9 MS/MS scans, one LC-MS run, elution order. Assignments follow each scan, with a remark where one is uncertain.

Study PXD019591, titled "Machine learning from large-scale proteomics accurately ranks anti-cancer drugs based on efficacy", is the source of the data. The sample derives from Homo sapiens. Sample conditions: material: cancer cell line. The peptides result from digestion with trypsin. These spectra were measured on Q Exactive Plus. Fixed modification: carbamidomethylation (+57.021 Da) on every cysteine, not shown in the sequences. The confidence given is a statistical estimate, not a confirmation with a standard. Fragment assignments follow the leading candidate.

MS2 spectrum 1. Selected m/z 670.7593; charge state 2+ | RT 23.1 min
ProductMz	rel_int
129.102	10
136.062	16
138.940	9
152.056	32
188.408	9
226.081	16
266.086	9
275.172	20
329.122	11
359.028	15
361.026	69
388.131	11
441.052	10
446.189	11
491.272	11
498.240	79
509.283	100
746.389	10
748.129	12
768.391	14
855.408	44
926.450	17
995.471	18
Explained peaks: 129.102 (y1-H2O), 275.172 (y3), 388.131 (b4-H3PO4), 498.240 (y10-H3PO4^2+), 509.283 (y5), 855.408 (y8), 926.450 (y9), 995.471 (y10-H3PO4)
Match: SCS[Phospho]ASCVPHGAK
Assignment confidence: strong
Lower-ranked matches: S[Phospho]CSASCVPHGAK, very weak
The fragments leave the site open.
Mods: phosphorylation on S3
Calculated monoisotopic mass: 1339.5050 Da
Precursor error: -0.7 ppm
From protein: Tyrosine-protein kinase ABL1 (ABL1, P00519)
Precursor neutral mass: 1339.504 Da

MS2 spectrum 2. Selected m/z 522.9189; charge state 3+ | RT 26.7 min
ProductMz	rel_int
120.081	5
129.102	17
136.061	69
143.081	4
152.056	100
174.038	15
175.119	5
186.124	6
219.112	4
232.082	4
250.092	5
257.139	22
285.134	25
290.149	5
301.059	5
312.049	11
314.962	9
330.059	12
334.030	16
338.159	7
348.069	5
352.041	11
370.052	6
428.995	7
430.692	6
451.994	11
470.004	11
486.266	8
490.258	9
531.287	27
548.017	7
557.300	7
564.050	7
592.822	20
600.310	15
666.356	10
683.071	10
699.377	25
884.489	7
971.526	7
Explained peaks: 120.081 (imm F), 175.119 (y1), 257.139 (a2), 285.134 (b2), 290.149 (int FAA), 338.159 (b3-H2O), 486.266 (y10-H3PO4^2+), 490.258 (precursor-H3PO4^3+), 531.287 (y5), 557.300 (y12-H3PO4^2+), 592.822 (y13-H3PO4^2+), 600.310 (y6-H3PO4), 666.356 (y14-H3PO4^2+), 699.377 (y7-H3PO4), 884.489 (y9-H3PO4), 971.526 (y10-H3PO4)
Match: HFAAASGKVS[Phospho]PTASR
Assignment confidence: very strong
Lower-ranked matches: nothing close
Mods: phosphorylation on S10
Calculated monoisotopic mass: 1565.7352 Da
Precursor error: -0.2 ppm
From protein: Tumor necrosis factor alpha-induced protein 3 (TNFAIP3, P21580)
Precursor neutral mass: 1565.735 Da

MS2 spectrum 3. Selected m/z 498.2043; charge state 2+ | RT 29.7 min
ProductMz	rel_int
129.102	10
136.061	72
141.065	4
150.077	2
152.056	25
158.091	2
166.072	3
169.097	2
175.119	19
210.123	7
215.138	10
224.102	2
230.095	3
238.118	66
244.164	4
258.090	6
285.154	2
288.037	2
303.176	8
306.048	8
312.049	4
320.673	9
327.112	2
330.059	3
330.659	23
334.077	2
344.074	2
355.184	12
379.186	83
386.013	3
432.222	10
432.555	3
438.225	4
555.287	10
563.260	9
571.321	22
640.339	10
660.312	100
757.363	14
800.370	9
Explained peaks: 141.065 (b2-H3PO4), 158.091 (y1-NH3), 169.097 (int AP), 175.119 (y1), 238.118 (b3-H3PO4), 303.176 (y3), 330.659 (y6^2+), 379.186 (y7^2+), 432.222 (y4), 563.260 (y5), 660.312 (y6), 757.363 (y7)
Match: S[Phospho]APPMEGAR
Assignment confidence: very strong
Lower-ranked matches: nothing close
Mods: phosphorylation on S1
Calculated monoisotopic mass: 994.3943 Da
Precursor error: -0.3 ppm
From protein: Prostate tumor-overexpressed gene 1 protein (PTOV1, Q86YD1)
Precursor neutral mass: 994.394 Da

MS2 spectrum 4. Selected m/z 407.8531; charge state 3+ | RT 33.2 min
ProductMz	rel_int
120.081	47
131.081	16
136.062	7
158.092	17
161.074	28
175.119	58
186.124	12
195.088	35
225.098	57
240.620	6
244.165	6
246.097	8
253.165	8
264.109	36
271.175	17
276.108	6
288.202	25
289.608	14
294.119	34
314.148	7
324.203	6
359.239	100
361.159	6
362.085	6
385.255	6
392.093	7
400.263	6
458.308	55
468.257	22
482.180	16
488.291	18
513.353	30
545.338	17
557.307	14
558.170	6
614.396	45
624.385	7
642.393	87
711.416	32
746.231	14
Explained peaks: 158.092 (y1-NH3), 161.074 (a2), 175.119 (y1), 225.098 (int SH), 271.175 (y2-NH3), 288.202 (y2), 359.239 (y3), 392.093 (int SHS[Phospho]), 458.308 (y4), 468.257 (y9-H3PO4^2+), 482.180 (b5-H3PO4), 545.338 (y5), 624.385 (y6-H2O), 642.393 (y6), 711.416 (y7-H3PO4), 746.231 (b7-H2O)
Match: GMSHS[Phospho]PSVALR
Assignment confidence: strong
Lower-ranked matches: GMS[Phospho]HSPSVALR, very weak
The fragments leave the site open.
Mods: phosphorylation on S5
Calculated monoisotopic mass: 1220.5373 Da
Precursor error: +0.1 ppm
From protein: Prospero homeobox protein 1 (PROX1, Q92786)
Precursor neutral mass: 1220.537 Da

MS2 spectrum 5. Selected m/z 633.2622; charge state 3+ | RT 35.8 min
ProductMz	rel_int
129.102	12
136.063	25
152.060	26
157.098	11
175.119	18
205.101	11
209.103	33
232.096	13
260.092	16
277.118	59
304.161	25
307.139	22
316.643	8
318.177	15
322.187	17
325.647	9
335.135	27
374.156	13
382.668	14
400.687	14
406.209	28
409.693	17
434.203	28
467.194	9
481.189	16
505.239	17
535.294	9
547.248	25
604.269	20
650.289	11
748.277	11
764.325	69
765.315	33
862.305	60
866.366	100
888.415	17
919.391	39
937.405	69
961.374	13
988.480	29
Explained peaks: 175.119 (y1), 209.103 (b2), 304.161 (y2), 322.187 (b3), 325.647 (b7-H3PO4^2+), 374.156 (y6-H2O^2+), 382.668 (b8-H3PO4^2+), 481.189 (b9^2+), 547.248 (y4), 650.289 (b7-H3PO4), 764.325 (b8-H3PO4), 765.315 (y6), 862.305 (b8), 866.366 (y7), 919.391 (y8-H2O), 937.405 (y8), 961.374 (b9)
Match: AHLGS[Phospho]SDNVATMSNEER
Assignment confidence: weak
Lower-ranked matches: AHLGSS[Phospho]DNVATMSNEER, weak
The fragments leave the site open.
From protein: Soluble lamin-associated protein of 75 kDa (FAM169A, Q9Y6X4)
Precursor neutral mass: 1896.765 Da

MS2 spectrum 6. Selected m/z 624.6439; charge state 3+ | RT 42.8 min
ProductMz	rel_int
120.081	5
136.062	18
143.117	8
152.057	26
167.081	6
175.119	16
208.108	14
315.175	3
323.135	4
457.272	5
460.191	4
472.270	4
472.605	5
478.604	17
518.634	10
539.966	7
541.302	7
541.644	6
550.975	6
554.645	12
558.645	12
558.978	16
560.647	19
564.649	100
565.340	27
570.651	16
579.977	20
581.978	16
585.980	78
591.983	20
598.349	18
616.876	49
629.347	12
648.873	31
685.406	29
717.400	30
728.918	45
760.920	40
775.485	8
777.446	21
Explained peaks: 175.119 (y1), 315.175 (y5^2+), 539.966 (y14^3+), 565.340 (y5-CH4SO), 591.983 (precursor-H3PO4^3+), 598.349 (y10^2+), 616.876 (y11-CH4SO^2+), 629.347 (y5), 648.873 (y11^2+), 685.406 (y12-CH4SO^2+), 717.400 (y12^2+), 728.918 (y13-CH4SO^2+), 760.920 (y13^2+), 775.485 (y7-CH4SO)
Match: SS[Phospho]PSHTISRPIPM[Oxidation]PIR
Assignment confidence: weak
Lower-ranked matches: S[Phospho]SPSHTISRPIPM[Oxidation]PIR, very weak
The fragments leave the site open.
From protein: Dystrobrevin alpha (DTNA, Q9Y4J8)
Precursor neutral mass: 1870.910 Da

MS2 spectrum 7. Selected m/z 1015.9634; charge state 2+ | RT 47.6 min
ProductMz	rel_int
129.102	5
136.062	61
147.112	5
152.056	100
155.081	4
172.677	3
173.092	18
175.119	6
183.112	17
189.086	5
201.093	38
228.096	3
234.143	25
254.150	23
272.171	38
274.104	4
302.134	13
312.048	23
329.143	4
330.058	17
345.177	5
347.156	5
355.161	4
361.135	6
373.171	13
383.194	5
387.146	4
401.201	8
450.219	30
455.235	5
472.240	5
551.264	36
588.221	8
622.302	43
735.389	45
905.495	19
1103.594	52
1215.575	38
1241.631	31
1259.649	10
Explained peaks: 129.102 (y1-H2O), 147.112 (y1), 155.081 (int TA-H2O), 173.092 (int TA), 183.112 (b2-H2O), 189.086 (int TS), 234.143 (y2), 254.150 (b3-H2O), 274.104 (int ADS), 302.134 (int TAE), 345.177 (y3-H2O), 361.135 (int ADSS), 373.171 (int TAEA), 383.194 (b4-H2O), 401.201 (b4), 450.219 (y4), 472.240 (b5), 551.264 (y5), 622.302 (y6), 735.389 (y7), 905.495 (y9), 1103.594 (y11), 1259.649 (y13-H3PO4)
Match: VTAEADSSS[Phospho]PTGILATSESK
Assignment confidence: moderate
Lower-ranked matches: VTAEADSS[Phospho]SPTGILATSESK, very weak; VTAEADS[Phospho]SSPTGILATSESK, very weak
The fragments leave the site open.
From protein: Shootin-1 (SHTN1, A0MZ66)
Precursor neutral mass: 2029.912 Da

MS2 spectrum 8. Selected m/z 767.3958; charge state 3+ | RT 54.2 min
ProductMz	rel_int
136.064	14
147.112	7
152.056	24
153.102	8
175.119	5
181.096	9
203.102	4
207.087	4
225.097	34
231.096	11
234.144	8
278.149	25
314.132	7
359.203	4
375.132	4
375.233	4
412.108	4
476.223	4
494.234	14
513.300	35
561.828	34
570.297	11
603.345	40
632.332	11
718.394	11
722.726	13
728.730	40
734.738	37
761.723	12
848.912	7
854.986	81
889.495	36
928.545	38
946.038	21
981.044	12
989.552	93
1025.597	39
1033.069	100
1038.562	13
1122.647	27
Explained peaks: 175.119 (y1), 207.087 (b2-H2O), 225.097 (b2), 375.233 (y3), 494.234 (b5-H3PO4), 632.332 (y6), 734.738 (precursor-H3PO4^3+), 761.723 (precursor-NH3^3+), 854.986 (y16^2+), 889.495 (y17-H3PO4^2+), 946.038 (y18-H3PO4^2+), 989.552 (y19-H3PO4^2+), 1033.069 (y20-H3PO4^2+)
Match: HSSIS[Phospho]PVRLPLNSSLGAELSR
Assignment confidence: strong
Lower-ranked matches: nothing close
Mods: phosphorylation on S5
Calculated monoisotopic mass: 2299.1686 Da
Precursor error: -1.3 ppm
From protein: Cyclin-dependent kinase 12 (CDK12, Q9NYV4)
Precursor neutral mass: 2299.166 Da

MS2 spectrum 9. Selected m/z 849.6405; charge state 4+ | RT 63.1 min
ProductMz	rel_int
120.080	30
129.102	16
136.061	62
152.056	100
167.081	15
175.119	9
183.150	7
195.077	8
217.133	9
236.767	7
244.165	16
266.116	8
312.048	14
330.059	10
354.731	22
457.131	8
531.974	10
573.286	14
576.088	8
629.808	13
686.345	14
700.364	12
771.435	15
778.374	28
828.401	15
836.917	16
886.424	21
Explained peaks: 120.080 (imm F), 129.102 (y1-H2O), 629.808 (b11^2+), 686.345 (b12^2+), 700.364 (y6), 778.374 (b14-H2O^2+), 828.401 (b15-NH3^2+), 836.917 (b15^2+), 886.424 (y8)
Match: KPLSTHSTEYNLDSVPS[Phospho]PAEEFADFATFSK
Assignment confidence: weak
Lower-ranked matches: KPLSTHSTEYNLDS[Phospho]VPSPAEEFADFATFSK, very weak
The fragments leave the site open.
Precursor neutral mass: 3394.533 Da